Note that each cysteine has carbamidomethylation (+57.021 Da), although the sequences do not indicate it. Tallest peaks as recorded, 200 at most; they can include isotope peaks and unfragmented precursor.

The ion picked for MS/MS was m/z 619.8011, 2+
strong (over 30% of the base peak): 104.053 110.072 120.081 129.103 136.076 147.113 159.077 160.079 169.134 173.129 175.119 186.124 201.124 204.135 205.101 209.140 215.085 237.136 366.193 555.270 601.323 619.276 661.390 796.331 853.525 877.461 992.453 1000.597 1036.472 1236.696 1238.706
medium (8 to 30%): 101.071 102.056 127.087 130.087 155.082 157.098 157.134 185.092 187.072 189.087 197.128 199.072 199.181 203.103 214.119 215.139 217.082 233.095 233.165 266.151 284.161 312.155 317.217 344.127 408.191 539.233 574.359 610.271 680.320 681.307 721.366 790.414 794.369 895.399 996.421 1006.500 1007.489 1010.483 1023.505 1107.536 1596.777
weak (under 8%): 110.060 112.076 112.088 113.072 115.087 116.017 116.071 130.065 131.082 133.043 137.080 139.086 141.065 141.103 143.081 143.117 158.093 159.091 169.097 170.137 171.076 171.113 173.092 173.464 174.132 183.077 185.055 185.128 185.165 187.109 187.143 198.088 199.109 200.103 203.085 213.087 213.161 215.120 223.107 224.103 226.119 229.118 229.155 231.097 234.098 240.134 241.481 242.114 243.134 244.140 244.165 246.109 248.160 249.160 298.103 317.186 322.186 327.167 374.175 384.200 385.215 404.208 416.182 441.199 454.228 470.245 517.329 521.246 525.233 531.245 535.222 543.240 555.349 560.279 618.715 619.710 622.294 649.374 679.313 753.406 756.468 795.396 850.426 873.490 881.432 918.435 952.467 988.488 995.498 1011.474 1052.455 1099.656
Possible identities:
* MTESESGSLIGK (99%)
Mods: none; Calculated mass: 1237.5860 Da; Cleavages seen: 9 of 11; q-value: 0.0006; Neutral mass: 1237.588 Da
Annotated peaks:
  129.10 y1-18
  186.12 y2-18
  877.46 y9
  204.14 y2
  661.39 y7
  104.05 imm(M)
  147.11 y1
  205.10 a2
  215.09 b2-18
  1006.50 y10
  233.10 b2
  130.09 y1-17
  317.22 y3
  102.06 imm(E)
  344.13 b3-18
  1107.54 y11
  574.36 y6
  187.11 y2-17
  517.33 y5
  988.49 y10-18
  322.19 y7-18^2+
  234.10 b2 isotope

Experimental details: Sample: Trypanosoma brucei. Sample details: material: cells; time: bloodstream form. Digestion was done with trypsin. What were the spectra measured on? Q Exactive. Where isotope peaks gave a fragment's charge, it was converted to its singly charged m/z.